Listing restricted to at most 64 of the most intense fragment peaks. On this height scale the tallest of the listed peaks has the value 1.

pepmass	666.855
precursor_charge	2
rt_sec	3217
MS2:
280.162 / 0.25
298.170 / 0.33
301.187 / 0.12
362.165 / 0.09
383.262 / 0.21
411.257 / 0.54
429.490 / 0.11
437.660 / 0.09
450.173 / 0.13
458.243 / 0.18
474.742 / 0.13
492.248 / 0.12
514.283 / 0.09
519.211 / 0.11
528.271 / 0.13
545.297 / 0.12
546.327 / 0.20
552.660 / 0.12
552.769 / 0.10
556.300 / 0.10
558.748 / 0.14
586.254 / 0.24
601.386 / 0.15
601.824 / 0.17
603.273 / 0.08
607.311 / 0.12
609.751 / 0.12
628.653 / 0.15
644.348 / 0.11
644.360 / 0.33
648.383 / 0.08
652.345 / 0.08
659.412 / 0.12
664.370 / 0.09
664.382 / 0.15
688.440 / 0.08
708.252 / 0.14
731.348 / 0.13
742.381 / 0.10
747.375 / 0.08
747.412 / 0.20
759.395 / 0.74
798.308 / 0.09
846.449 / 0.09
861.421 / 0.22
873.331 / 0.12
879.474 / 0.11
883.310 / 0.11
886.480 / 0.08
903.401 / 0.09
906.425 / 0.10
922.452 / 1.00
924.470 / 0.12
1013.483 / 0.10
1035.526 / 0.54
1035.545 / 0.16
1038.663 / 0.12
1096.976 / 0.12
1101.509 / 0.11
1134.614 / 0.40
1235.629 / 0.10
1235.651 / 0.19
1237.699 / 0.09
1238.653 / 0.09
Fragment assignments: 545.297 = y4+, 644.360 = y5+ +V, 759.395 = y6+ +D, 922.452 = y7+ +Y, 1035.545 = y8+ +L, 1134.614 = y9+ +V, 1235.651 = y10+ +T, 298.170 = b3+ +PTV, 411.257 = b4+ +L, 528.271 = y4-NH3+, 742.381 = y6-NH3+, 280.162 = b3-H2O+, 556.300 = b5-H2O+, 383.262 = a4+
Peptide: PTVLYDVQELR
Certainty: almost certain
Other candidates: none in contention
Modifications: none
Elemental formula: C60H97N15O19
Intensity explained: 42%
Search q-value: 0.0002
Neutral mass: 1331.695 Da
Termini: one end was not made by the enzyme
Order not fixed by the main ion series: Q8-R11

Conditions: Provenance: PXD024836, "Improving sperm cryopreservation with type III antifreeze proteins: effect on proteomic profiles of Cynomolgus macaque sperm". Sample details: organism: Macaca fascicularis; material: sperm. Peptides were produced with trypsin as the protease. The mass spectrometer was timsTOF Pro.